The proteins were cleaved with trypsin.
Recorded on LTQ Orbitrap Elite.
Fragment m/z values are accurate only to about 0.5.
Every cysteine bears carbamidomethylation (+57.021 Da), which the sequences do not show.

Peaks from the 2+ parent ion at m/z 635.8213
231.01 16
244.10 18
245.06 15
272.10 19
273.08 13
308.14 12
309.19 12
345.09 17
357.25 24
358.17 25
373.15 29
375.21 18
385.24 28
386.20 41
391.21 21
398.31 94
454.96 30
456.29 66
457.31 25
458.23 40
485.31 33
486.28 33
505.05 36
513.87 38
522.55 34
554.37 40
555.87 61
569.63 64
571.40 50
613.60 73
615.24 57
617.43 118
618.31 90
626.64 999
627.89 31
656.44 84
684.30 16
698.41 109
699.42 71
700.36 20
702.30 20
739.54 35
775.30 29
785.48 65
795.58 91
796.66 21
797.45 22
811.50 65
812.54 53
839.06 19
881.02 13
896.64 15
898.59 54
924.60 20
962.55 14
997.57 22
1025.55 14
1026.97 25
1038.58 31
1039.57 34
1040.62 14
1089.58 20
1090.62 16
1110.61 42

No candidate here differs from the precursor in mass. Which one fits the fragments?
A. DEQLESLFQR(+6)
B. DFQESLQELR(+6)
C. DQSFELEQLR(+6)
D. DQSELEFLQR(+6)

Best fit: A

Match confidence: very high
Assigned peaks: b3 373.15; y3 456.29; y3 iso1 457.31; a4 458.23; b4 486.28; y8^2 513.87; b5 615.24; p-H2O^2 626.64; y5 656.44; b6 702.30; y6 785.48; b7-H2O 797.45; y7 898.59